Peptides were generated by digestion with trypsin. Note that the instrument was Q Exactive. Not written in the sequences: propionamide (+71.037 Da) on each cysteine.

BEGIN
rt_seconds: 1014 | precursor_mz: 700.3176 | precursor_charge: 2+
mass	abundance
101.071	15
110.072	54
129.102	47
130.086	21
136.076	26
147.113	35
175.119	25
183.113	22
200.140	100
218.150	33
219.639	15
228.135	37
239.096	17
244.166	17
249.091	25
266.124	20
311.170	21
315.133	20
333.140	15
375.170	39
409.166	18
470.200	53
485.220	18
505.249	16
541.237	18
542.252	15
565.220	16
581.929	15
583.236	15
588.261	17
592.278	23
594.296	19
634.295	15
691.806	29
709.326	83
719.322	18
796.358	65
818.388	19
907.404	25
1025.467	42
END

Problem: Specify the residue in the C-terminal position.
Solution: G, that is, glycine.

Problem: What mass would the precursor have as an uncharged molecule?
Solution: In daltons, 1398.621, from (m/z − 1.00728) × 2.

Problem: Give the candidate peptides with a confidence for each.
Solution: NLM[+15.9949]TQSPAAHQEG
Confidence: very strong, 99%
Alternatives: none close

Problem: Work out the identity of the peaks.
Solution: 333.140 [y3]; 470.200 [y4]; 541.237 [y5]; 709.326 [y7]; 796.358 [y8]; 1025.467 [y10]; 228.135 [b2]; 375.170 [b3]; 315.133 [y3-18]; 634.295 [y12-18^2]; 311.170 [b3-64]; 200.140 [a2]; 691.806 [p-17^2]; 249.091 [M[+15.9949]T internal]; 266.124 [HQ internal]; 505.249 [PAAHQ internal]; 101.071 [imm Q]; 110.072 [imm H]

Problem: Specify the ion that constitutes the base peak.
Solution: That peak, m/z 200.140, is a2: the first 2 residues (NL), charge 1+, minus CO.

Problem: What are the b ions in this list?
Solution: b2 and b3.

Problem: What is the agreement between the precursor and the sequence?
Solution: The m/z calculates to 700.3172, so the error is +0.6 ppm.